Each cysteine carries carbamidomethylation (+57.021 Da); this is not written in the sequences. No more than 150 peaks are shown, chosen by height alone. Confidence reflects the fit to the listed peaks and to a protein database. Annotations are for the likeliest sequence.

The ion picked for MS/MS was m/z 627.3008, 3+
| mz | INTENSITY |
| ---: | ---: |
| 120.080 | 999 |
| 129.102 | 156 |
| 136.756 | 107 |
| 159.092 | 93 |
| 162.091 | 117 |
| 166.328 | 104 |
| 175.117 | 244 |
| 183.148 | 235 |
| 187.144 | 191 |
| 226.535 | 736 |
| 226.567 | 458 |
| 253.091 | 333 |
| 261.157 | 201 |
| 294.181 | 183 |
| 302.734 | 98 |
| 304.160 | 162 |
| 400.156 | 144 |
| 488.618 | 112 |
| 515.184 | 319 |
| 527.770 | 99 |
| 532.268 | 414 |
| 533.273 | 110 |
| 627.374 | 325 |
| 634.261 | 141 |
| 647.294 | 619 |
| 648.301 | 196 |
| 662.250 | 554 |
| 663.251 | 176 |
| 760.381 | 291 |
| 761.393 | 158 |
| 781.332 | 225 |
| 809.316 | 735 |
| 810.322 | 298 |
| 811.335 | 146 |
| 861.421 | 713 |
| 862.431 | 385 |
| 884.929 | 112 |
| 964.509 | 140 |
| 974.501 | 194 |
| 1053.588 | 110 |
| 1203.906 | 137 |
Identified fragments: 120.080 = F immonium, 175.117 = y1, 253.091 = b2, 304.160 = y2, 400.156 = b3, 515.184 = b4, 527.770 = y9-NH3++, 532.268 = y4, 533.273 = y4 M+1, 634.261 = a5, 647.294 = y5, 648.301 = y5 M+1, 662.250 = b5, 663.251 = b5 M+1, 760.381 = y6, 809.316 = b6, 810.322 = b6 M+1, 861.421 = y7, 862.431 = y7 M+1, 974.501 = y8
Top candidate: DHFDFFPLTIDVEER - confident
Theoretical neutral mass: 1878.8788 Da | Precursor neutral mass: 1878.881 Da | Residues whose order the peaks leave open: D1-H2, V12-E13

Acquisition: The sample: material: tomb wall material. Digestion was done with trypsin. Instrument for these spectra: Orbitrap Exploris 480.